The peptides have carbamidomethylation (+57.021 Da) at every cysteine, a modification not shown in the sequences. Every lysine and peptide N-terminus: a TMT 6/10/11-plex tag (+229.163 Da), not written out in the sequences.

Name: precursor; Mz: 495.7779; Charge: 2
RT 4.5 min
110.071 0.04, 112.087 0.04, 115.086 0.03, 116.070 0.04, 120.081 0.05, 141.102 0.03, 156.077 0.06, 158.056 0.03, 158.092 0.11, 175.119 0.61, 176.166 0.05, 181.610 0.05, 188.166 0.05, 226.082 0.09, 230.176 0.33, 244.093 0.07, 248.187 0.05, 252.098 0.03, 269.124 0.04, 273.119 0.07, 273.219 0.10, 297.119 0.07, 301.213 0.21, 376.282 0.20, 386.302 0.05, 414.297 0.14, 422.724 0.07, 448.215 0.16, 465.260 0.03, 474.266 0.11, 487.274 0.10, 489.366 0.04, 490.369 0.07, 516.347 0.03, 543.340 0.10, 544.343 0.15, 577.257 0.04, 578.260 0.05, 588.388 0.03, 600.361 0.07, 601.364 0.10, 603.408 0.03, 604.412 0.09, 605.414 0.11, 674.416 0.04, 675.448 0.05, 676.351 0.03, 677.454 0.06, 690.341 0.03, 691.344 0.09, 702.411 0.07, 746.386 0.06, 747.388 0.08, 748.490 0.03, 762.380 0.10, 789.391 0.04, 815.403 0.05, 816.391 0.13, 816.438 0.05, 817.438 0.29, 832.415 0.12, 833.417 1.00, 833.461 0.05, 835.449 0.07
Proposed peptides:
* AIEGTDR (90%)
PTMs: only the fixed ones
Molecular formula: C38[13C]4H72N11[15N]O15
Precursor error: +6.8 ppm
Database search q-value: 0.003
From protein: Acetyl-coenzyme A synthetase (acs, Q8X5T5)
Taxon: Escherichia coli
Precursor neutral mass: 989.541 Da
Assigned peaks: 112.087 [Imm-R-17], 158.092 [y1-17], 175.119 [y1], 273.119 [y2-17], 273.219 [a1], 301.213 [b1], 386.302 [a2], 414.297 [b2], 448.215 [y4], 487.274 [precursor-17^2], 543.340 [b3], 577.257 [y5], 600.361 [b4], 690.341 [y6], 816.438 [b6]

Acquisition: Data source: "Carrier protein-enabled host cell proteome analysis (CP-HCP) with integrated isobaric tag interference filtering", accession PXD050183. The biological material was derived from Escherichia coli. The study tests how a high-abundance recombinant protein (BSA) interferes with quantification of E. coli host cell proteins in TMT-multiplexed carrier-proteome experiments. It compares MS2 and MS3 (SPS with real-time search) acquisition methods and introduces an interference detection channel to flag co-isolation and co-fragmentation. Proteolytic enzyme: trypsin. Mass spectrometer Orbitrap Fusion, fragmentation HCD.